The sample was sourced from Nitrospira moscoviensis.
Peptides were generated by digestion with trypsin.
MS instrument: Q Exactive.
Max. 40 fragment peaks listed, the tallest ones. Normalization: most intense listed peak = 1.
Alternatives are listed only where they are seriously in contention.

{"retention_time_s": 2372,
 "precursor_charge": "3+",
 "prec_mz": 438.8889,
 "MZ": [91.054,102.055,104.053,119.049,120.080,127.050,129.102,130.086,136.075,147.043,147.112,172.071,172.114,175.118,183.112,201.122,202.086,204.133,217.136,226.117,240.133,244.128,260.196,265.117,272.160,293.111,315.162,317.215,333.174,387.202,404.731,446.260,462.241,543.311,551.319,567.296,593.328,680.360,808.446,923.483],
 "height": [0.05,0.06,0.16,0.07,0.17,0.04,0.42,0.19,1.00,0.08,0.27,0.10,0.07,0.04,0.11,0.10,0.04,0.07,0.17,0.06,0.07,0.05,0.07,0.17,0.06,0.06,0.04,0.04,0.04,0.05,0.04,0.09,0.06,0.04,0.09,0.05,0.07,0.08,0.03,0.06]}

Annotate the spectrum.
102.055 = imm E; 120.080 = imm F; 129.102 = y1-H2O; 130.086 = y1-NH3; 136.075 = imm Y; 147.112 = y1; 204.133 = y3^2; 244.128 = int(DK); 260.196 = y2; 265.117 = a2; 293.111 = b2; 404.731 = y7^2; 462.241 = y8^2; 551.319 = y5; 567.296 = y10-H2O^2; 680.360 = y6; 808.446 = y7; 923.483 = y8

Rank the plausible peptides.
YEVDKESGFLK, 0.99

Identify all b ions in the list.
b2.

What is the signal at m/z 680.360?
The signal at m/z 680.360 is annotated y6: the last 6 residues (ESGFLK), charge 1+.

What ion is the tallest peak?
The ion at m/z 136.075 is imm Y, corresponding to the immonium ion of tyrosine.